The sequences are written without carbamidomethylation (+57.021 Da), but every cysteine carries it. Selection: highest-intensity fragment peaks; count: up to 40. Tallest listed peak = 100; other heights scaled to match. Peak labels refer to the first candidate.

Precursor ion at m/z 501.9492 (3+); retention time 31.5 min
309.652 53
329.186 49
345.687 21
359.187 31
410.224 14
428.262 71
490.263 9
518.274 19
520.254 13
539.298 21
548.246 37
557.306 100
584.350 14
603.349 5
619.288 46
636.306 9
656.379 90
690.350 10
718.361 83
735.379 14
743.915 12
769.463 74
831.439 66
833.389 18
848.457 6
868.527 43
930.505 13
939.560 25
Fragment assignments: 557.306 y(5) | 656.379 y(6) | 718.361 b(7)-17 | 769.463 y(7) | 428.262 y(4) | 831.439 b(8)-17 | 309.652 b(6)-18^2+ | 619.288 b(6)-17 | 868.527 y(8) | 548.246 b(5)-17 | 359.187 b(7)-18^2+ | 939.560 y(9) | 539.298 y(5)-18 | 735.379 b(7) | 930.505 b(9)-17 | 636.306 b(6) | 848.457 b(8)
Proposed peptide: QEGLHAVIVEVGPR [90%]
PTMs: none | Chemical formula: C66H110N20O20 | Theoretical neutral mass: 1502.8205 Da | Share of listed intensity explained: 81% | Cleavages seen: 6 of 13 | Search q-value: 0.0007 | Measured neutral mass: 1502.826 Da | Order taken from the database: Q1-H5, V11-R14

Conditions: This one is from Arabidopsis thaliana. Sample details: strain: Col-0; time: 2.5 weeks growth; medium: soil, 16 hour photoperiod. Digest: trypsin. Instrument for these spectra: Q Exactive.